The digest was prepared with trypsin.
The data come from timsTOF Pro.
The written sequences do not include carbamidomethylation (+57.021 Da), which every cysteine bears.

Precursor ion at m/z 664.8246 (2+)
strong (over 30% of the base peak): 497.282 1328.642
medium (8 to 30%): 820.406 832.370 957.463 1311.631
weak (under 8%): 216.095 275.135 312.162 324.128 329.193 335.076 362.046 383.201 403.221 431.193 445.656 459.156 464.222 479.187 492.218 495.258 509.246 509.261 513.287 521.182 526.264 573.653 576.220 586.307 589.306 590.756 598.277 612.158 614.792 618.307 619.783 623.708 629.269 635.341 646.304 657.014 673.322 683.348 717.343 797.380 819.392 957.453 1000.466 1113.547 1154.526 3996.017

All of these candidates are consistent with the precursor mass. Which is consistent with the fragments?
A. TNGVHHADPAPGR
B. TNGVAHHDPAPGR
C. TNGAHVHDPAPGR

Answer: A
Totals of matched b and y ions: 13 for A, 9 for B and 8 for C.

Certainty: 99%
Peak identities: 329.19 y(3), 497.28 y(5), 683.35 y(7), 820.41 y(8), 957.46 y(9), 1113.55 y(11), 216.10 b(2), 509.25 b(5), 646.30 b(6), 717.34 b(7), 832.37 b(8), 1000.47 b(10), 1154.53 b(12), 312.16 y(3)-NH3, 383.20 y(4)-NH3, 492.22 b(5)-NH3, 629.27 b(6)-NH3, 618.31 a(6), 1328.64 p, 324.13 internal HAD